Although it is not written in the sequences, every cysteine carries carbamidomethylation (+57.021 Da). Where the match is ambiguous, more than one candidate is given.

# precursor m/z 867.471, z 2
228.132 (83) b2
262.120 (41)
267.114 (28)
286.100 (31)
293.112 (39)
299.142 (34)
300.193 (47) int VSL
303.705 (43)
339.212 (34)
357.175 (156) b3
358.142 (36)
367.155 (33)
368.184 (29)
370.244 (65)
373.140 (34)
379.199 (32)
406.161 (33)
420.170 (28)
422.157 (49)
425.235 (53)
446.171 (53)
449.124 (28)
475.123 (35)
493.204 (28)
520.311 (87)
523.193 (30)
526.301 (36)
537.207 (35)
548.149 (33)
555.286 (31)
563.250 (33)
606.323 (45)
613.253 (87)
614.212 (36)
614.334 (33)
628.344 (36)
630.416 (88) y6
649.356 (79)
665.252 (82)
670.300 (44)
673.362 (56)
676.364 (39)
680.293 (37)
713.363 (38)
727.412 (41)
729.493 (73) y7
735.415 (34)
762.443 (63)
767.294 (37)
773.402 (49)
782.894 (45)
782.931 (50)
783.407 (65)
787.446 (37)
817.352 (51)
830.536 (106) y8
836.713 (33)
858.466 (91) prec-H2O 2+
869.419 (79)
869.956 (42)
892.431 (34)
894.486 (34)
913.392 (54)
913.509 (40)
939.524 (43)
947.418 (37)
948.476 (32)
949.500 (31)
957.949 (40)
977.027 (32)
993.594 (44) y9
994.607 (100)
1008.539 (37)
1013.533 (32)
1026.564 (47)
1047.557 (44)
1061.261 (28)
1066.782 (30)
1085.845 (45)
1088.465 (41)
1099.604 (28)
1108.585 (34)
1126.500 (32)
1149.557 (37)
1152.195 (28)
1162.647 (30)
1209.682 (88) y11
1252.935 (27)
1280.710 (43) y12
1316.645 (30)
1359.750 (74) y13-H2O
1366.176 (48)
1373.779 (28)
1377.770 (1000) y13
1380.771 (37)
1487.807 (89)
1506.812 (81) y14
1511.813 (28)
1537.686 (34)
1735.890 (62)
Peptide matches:
1) NLQ[+0.9840]PASEYTVSLVAIK | 0.90
2) N[+0.9840]LQPASEYTVSLVAIK | 0.10
The fragments leave the site open.
Modifications: deamidation on Q3
Matched intensity: 35%
Cleavages seen: 8 of 15
Organism: Homo sapiens
Order not shown by the fragments: N1-L2, S6-E7, S11-K16

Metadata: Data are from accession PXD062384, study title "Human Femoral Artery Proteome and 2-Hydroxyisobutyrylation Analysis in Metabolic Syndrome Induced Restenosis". The sample originates from Homo sapiens. Tissue ground in liquid nitrogen, lysed in Triton X-100 buffer with protease inhibitors, acetone precipitated, trypsin digested, reduced and alkylated, desalted on Strata X SPE; Khib peptide enrichment for the modification analysis; timsTOF Pro LC-MS/MS. Proteins were subjected to digestion with trypsin. The measurements were made on timsTOF Pro. Fragments with a clear isotope pattern were recalculated as singly charged ions.